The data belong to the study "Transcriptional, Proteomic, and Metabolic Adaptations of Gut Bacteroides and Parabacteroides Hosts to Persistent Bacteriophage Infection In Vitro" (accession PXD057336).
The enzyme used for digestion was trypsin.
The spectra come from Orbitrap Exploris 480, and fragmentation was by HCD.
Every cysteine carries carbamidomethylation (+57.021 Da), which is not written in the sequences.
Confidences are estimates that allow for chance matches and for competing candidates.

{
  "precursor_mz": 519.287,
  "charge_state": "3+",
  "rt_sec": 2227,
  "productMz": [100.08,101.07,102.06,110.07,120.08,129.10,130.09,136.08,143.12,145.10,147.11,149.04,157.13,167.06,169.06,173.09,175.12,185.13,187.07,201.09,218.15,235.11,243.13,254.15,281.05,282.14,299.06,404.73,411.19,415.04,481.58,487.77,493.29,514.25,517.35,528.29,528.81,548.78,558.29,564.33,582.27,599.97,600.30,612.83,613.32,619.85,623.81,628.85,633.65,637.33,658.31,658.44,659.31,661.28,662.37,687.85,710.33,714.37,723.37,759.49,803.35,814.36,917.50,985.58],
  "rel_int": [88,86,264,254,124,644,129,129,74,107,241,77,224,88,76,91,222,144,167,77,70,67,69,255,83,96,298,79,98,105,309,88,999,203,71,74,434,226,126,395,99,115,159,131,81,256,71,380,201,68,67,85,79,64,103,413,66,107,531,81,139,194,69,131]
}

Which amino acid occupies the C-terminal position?
Arginine, symbol R.

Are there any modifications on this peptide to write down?
No, nothing to report.

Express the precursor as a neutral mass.
The neutral mass is 1554.839 Da, from (m/z − 1.00728) × 3.

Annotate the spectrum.
175.12: y1; 517.35: y4; 985.58: y8; 493.29: y8^2; 528.81: y9^2; 564.33: y10^2; 628.85: y11^2; 187.07: b2; 619.85: y11-H2O^2; 169.06: b2-H2O; 282.14: b3-H2O; 411.19: b4-H2O; 102.06: a1

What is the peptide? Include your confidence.
1. EGIEAAPENKTLKR [99%]